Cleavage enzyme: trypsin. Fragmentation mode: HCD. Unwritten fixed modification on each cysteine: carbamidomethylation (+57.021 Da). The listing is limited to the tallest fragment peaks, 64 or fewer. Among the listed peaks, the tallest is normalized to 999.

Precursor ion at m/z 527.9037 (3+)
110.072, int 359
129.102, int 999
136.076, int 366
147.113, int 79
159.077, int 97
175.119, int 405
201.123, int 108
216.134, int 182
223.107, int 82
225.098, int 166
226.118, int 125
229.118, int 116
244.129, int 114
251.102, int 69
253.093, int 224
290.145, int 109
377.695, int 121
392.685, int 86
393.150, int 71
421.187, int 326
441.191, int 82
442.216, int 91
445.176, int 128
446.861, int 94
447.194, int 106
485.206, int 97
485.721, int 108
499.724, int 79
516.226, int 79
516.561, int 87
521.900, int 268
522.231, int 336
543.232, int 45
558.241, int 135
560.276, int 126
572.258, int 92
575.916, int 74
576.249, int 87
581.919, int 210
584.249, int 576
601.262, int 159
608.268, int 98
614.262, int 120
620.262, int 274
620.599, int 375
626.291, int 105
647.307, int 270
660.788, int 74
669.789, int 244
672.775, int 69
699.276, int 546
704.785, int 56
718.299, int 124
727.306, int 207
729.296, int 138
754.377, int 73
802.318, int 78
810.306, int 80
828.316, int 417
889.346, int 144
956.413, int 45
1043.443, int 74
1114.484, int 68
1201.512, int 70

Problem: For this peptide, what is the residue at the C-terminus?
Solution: Arginine, R.

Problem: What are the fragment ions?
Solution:
- 175.12: y1 +R
- 290.15: y2 +D
- 421.19: y3 +M
- 584.25: y4 +Y
- 699.28: y5 +D
- 828.32: y6 +E
- 956.41: y7 +K
- 1043.44: y8 +S
- 522.23: y8++
- 1114.48: y9 +A
- 1201.51: y10 +S
- 601.26: y10++
- 669.79: y11++ +H
- 446.86: y11+++
- 727.31: y12++ +D
- 485.21: y12+++
- 244.13: b2 +KD
- 626.29: b6
- 754.38: b7 +K
- 377.70: b7++
- 442.22: b8++ +E
- 499.72: b9++ +D
- 810.31: y6-H2O
- 660.79: y11-H2O++
- 718.30: y12-H2O++
- 226.12: b2-H2O
- 572.26: b10-H2O++
- 216.13: a2
- 521.90: prec-H2O+++
- 159.08: int(SA)
- 225.10: int(HS)
- 253.09: int(DH)
- 110.07: Imm-H
- 136.08: Imm-Y
- 447.19: y11+++ isotope

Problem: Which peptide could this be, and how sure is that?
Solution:
1. KDHSASKEDYMDR [0.99]